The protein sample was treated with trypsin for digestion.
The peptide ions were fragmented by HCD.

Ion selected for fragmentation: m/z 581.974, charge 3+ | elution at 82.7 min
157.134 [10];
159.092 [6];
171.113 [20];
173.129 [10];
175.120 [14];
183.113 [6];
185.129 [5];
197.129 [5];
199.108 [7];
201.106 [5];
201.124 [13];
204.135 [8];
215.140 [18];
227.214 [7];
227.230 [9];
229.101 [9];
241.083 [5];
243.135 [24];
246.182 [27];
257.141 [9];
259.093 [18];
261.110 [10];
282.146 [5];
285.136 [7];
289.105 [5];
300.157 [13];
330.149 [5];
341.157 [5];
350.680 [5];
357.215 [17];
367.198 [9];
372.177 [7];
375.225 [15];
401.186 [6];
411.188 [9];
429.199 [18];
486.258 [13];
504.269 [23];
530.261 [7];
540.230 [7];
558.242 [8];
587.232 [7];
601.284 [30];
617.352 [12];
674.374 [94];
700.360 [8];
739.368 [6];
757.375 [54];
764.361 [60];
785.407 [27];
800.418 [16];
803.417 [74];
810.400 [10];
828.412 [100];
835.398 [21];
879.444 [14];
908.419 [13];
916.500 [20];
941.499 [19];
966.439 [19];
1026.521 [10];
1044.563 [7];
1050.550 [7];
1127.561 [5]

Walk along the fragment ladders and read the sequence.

A neutral mass of 1742.900 Da follows from the precursor at m/z 581.974 with charge 3+.

y ladder (C-terminus first), start = water + proton (19.018):
y2 246.182: +227.164 = possibly K + V
y3 375.225: +129.043 = E
y4 504.269: +129.044 = E
y5 617.352: +113.083 = L/I
y6 674.374: +57.022 = G
y7 803.417: +129.043 = E
y8 916.500: +113.083 = L/I
y(n) 1044.563: +128.063 = possibly Q, or A + G
Last y ion to whole peptide (MH+): 699.34 = residues left unassigned

Reading from the N-terminal end, the b series starts at a proton (1.007):
b(n) 486.258: +485.251 = residues left unassigned
b(n) 601.284: +115.026 = D
b(n) 700.360: +99.076 = V
b(n) 757.375: +57.015 = G
b(n) 828.412: +71.037 = A
b(n) 941.499: +113.087 = L/I
b(n) 1127.561: +186.062 = possibly W, or A + D, or E + G

These steps get as far as <485.251>DVGALEGLEE<227.164>, leaving the gaps open. L = Leu or Ile.

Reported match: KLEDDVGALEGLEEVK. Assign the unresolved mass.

485.251: KLED, 485.249 by calculation
227.164: VK, 227.163 by calculation
The peptide's calculated mass is 1742.894 Da.

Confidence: 0.99
Peak labels: 157.134 = AL-CO internal, 171.113 = GL internal, 185.129 = AL internal, 215.140 = LE-CO internal, 241.083 = EE-H2O internal, 243.135 = LE internal, 246.182 = y2, 259.093 = EE internal, 282.146 = LEG-H2O internal, 300.157 = LEG internal, 350.680 = b6 2+, 357.215 = y3-H2O, 372.177 = LEE internal, 375.225 = y3, 429.199 = EGLE internal, 486.258 = b4, 504.269 = y4, 601.284 = b5, 617.352 = y5, 674.374 = y6, 700.360 = b6, 739.368 = b7-H2O, 757.375 = b7, 785.407 = y7-H2O, 800.418 = a8, 803.417 = y7, 810.400 = b8-H2O, 828.412 = b8, 916.500 = y8, 941.499 = b9, 1044.563 = y10, 1127.561 = b11